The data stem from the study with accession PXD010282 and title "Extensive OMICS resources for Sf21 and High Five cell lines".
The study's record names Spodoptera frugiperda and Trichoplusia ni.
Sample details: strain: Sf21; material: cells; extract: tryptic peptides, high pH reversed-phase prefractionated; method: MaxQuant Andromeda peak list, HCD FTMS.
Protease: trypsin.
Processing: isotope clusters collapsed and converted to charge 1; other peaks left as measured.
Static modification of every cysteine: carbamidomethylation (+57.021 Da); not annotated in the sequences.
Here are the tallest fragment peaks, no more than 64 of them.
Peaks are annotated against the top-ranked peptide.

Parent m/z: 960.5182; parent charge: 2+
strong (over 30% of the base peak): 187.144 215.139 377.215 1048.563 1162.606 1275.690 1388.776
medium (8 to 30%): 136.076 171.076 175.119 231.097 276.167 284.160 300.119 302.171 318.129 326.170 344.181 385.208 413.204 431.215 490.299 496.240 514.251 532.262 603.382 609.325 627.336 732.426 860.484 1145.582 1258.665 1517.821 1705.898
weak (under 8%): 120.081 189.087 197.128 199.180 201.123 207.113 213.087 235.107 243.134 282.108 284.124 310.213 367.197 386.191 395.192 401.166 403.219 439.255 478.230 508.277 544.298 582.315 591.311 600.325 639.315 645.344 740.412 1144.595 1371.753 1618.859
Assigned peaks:
175.119  y1+
276.167  y2+
377.215  y3+
490.299  y4+
603.382  y5+
732.426  y6+
860.484  y7+
1048.563  y9+
1162.606  y10+
1275.690  y11+
1388.776  y12+
1517.821  y13+
1618.859  y14+
1705.898  y15+
215.139  b2+
302.171  b3+
403.219  b4+
532.262  b5+
645.344  b6+
1144.595  y10-H2O+
1145.582  y10-NH3+
1258.665  y11-NH3+
1371.753  y12-NH3+
197.128  b2-H2O+
284.160  b3-H2O+
385.208  b4-H2O+
514.251  b5-H2O+
627.336  b6-H2O+
740.412  b7-H2O+
187.144  a2+
171.076  int. ST-H2O
189.087  int. ST
201.123  int. LS
213.087  int. TE-H2O
231.097  int. TE
243.134  int. EL
300.119  int. STE-H2O
318.129  int. STE
326.170  int. TEL-H2O
344.181  int. TEL
431.215  int. LSTE
Peptide: TLSTELLNSTQELLTTR
Conf.: near certain
Mods: none; Formula: C81H142N22O31; Mass error: +0.4 ppm; Intensity explained: 85%; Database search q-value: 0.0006; Precursor neutral mass: 1919.022 Da; Residues the ladder does not order: T1-L2, S9-T10